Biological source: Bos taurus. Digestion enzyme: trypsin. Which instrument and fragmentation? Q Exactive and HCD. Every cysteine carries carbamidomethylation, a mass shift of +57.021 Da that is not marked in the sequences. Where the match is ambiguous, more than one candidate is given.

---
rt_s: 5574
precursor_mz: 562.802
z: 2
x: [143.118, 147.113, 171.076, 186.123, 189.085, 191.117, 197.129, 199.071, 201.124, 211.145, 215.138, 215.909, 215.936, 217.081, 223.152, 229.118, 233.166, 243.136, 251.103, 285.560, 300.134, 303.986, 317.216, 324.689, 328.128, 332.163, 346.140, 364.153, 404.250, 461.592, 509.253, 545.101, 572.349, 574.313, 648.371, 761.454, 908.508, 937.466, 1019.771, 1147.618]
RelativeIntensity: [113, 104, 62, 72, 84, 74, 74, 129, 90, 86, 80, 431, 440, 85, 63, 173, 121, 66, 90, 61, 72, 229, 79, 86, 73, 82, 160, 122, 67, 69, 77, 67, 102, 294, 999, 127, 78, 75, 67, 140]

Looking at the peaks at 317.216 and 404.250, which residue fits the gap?
The spacing of 87.034 matches serine (S), whose residue mass is 87.032.

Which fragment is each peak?
147.113 y1, 317.216 y3, 404.250 y4, 648.371 y6, 324.689 y6++, 761.454 y7, 217.081 b2, 364.153 b3, 186.123 y2-H2O, 199.071 b2-H2O, 346.140 b3-H2O, 189.085 a2

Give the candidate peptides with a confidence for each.
ESFLPFSIGK, high

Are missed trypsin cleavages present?
No missed sites.